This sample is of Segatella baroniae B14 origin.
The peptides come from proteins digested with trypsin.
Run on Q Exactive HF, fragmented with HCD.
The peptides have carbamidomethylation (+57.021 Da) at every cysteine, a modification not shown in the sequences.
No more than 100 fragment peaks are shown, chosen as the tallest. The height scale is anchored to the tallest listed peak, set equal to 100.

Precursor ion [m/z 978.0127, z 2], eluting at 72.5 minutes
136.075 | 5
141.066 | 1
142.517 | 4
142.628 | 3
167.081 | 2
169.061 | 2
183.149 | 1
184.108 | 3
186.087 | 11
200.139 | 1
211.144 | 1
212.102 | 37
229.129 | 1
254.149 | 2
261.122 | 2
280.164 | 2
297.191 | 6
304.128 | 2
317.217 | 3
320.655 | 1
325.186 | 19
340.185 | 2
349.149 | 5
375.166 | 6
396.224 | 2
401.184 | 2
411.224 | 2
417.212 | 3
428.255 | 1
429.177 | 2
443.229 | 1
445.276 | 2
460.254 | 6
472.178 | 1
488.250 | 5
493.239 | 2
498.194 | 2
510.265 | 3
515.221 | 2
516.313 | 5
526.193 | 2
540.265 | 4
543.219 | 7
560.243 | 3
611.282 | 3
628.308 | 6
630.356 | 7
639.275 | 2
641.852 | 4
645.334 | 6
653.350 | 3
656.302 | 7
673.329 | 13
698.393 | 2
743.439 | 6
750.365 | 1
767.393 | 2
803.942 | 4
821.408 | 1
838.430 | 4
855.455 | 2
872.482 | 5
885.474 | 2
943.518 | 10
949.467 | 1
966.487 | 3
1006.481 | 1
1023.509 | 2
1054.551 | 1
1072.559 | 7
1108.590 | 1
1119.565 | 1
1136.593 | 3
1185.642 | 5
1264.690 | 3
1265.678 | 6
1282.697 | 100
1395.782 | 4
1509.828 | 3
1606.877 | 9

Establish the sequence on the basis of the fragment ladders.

With m/z 978.0127 and charge 2+, the precursor has a neutral mass of 1954.011 Da.

y ions, from the C-terminus, starting at water plus a proton (19.018):
y? 317.217: +298.199 = an unresolved gap
y? 445.276: +128.059 = Q
y? 516.313: +71.037 = A
y? 630.356: +114.043 = N
y? 743.439: +113.083 = L/I
y? 872.482: +129.043 = E
y? 943.518: +71.036 = A
y? 1072.559: +129.041 = E
y? 1185.642: +113.083 = L/I
y? 1282.697: +97.055 = P
y? 1395.782: +113.085 = L/I
y? 1509.828: +114.046 = N
y? 1606.877: +97.049 = P
From the end of the y ladder to the whole peptide (MH+): 348.14 = an unresolved gap

The b ions, taken from the N-terminus, build up from a proton (1.007):
b2 186.087: +185.080 = a gap that could be A + N, or G + Q
b3 349.149: +163.062 = Y
b5 560.243: +211.094 = a gap that could be N + P
b6 673.329: +113.086 = L/I

These singly charged ions give only part of the sequence: (185.080 Da)YPNLPLEAELNAQ(298.199 Da). Each L may be isoleucine.

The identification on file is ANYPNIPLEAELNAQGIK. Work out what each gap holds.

185.080: AN, 185.080 by calculation
298.199: GIK, 298.200 by calculation
Peptide mass: 1954.016 Da (calculated).

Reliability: 0.99
Fragment annotation: 317.217: y3; 445.276: y4; 516.313: y5; 630.356: y6; 743.439: y7; 872.482: y8; 943.518: y9; 1072.559: y10; 1185.642: y11; 1282.697: y12; 641.852: y12++; 1395.782: y13; 698.393: y13++; 1509.828: y14; 1606.877: y15; 803.942: y15++; 885.474: y16++; 186.087: b2; 349.149: b3; 560.243: b5; 673.329: b6; 855.455: y8-NH3; 1054.551: y10-H2O; 1264.690: y12-H2O; 1265.678: y12-NH3; 169.061: b2-NH3; 429.177: b4-NH3; 543.219: b5-NH3; 656.302: b6-NH3; 645.334: a6; 183.149: int. IP-CO; 184.108: int. PN-CO; 211.144: int. IP; 212.102: int. PN; 261.122: int. YP; 325.186: int. PNI; 340.185: int. PLE; 375.166: int. NYP; 411.224: int. PLEA; 488.250: int. YPNI; 540.265: int. PLEAE; 653.350: int. PLEAEL; 136.075: immonium Y